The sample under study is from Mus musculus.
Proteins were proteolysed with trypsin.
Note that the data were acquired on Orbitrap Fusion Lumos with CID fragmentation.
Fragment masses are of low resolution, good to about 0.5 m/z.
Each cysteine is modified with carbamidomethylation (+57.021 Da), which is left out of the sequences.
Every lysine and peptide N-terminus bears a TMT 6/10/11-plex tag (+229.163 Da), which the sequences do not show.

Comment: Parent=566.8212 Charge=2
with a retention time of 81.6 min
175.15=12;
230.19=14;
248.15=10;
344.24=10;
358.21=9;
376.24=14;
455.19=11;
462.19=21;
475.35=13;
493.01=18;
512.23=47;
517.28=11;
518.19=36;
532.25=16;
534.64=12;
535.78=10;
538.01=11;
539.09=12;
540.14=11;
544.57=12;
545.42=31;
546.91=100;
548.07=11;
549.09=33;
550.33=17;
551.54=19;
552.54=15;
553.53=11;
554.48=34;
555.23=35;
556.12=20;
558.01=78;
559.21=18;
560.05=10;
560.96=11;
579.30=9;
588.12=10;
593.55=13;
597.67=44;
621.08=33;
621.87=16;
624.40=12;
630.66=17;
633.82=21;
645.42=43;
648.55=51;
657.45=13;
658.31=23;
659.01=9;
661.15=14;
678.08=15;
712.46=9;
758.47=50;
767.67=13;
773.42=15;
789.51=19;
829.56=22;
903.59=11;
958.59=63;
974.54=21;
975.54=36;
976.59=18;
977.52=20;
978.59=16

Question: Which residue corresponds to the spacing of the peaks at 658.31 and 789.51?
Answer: The spacing comes out at 131.20. That corresponds to methionine (M), residue mass 131.04.

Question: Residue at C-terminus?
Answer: Arginine, written R.

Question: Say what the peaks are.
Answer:
y1 +R	175.15
y6	658.31
y7 +M	789.51
b1 +N	344.24
b2 +M	475.35
b3 +G	532.25
b4 +I	645.42
b5 +I	758.47
b6 +A	829.56
b7 +E	958.59
y3-NH3	358.21
p-H2O++	558.01

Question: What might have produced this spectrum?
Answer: NMGIIAER
Chance of being right: 0.99

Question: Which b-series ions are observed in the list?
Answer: b1, b2, b3, b4, b5, b6 and b7.

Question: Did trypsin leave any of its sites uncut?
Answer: Zero missed sites.

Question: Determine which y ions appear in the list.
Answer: y1, y6 and y7.

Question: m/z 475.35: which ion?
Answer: m/z 475.35 is labelled b2, which refers to the first 2 residues (NM), charge 1+.